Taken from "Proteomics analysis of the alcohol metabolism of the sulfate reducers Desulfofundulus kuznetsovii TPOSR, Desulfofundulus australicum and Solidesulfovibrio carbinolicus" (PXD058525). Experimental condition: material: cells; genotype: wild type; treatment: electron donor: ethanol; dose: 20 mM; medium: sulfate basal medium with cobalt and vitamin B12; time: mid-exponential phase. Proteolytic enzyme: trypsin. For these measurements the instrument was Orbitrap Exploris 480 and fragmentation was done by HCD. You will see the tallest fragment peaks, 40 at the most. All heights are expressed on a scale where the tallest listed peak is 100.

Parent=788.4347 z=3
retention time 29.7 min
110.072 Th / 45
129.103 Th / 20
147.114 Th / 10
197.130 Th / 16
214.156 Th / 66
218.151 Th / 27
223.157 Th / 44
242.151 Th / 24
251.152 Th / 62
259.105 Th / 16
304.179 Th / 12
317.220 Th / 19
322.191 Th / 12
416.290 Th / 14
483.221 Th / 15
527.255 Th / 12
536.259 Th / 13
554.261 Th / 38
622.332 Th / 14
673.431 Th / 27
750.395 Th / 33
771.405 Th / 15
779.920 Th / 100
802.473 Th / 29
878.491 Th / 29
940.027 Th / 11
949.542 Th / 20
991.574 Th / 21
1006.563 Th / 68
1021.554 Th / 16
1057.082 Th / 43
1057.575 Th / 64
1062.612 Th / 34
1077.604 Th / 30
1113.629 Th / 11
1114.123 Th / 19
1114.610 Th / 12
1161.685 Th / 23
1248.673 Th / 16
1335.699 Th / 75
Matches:
* HLAYSSELTSLVALKQANYVR: 99%
PTMs: none | Monoisotopic mass: 2362.2645 Da | Error: +7.5 ppm | Explained intensity: 43% | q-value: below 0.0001 | Source protein: Heterodisulfide reductase subunit A (C3Y92_17695, A0A4P6HU23) | Location: 357-377 | Measured neutral mass: 2362.282 Da
Annotation:
110.072 Th / 45 [immonium H]
129.103 Th / 20 [unknown]
147.114 Th / 10 [unknown]
197.130 Th / 16 [unknown]
214.156 Th / 66 [unknown]
218.151 Th / 27 [unknown]
223.157 Th / 44 [a2]
242.151 Th / 24 [unknown]
251.152 Th / 62 [b2]
259.105 Th / 16 [unknown]
304.179 Th / 12 [b3-H2O]
317.220 Th / 19 [unknown]
322.191 Th / 12 [b3]
416.290 Th / 14 [unknown]
483.221 Th / 15 [unknown]
527.255 Th / 12 [unknown]
536.259 Th / 13 [b10-H2O²⁺]
554.261 Th / 38 [unknown]
622.332 Th / 14 [y5]
673.431 Th / 27 [unknown]
750.395 Th / 33 [y6]
771.405 Th / 15 [unknown]
779.920 Th / 100 [unknown]
802.473 Th / 29 [unknown]
878.491 Th / 29 [y7]
940.027 Th / 11 [y17²⁺]
949.542 Th / 20 [unknown]
991.574 Th / 21 [y8]
1006.563 Th / 68 [unknown]
1021.554 Th / 16 [y18²⁺]
1057.082 Th / 43 [y19²⁺]
1057.575 Th / 64 [y19²⁺+i]
1062.612 Th / 34 [y9]
1077.604 Th / 30 [unknown]
1113.629 Th / 11 [y20²⁺]
1114.123 Th / 19 [y20²⁺+i]
1114.610 Th / 12 [unknown]
1161.685 Th / 23 [y10]
1248.673 Th / 16 [unknown]
1335.699 Th / 75 [unknown]
Likely co-fragmented peptide: QISGNAGFEGSIVVAK [z=2] - 147.114 [y1] | 218.151 [y2] | 242.151 [b2] | 317.220 [y3] | 416.290 [y4] | 673.431 [y7] | 802.473 [y8] | 949.542 [y9] | 1006.563 [y10] | 1077.604 [y11] | 1248.673 [y13] | 1335.699 [y14]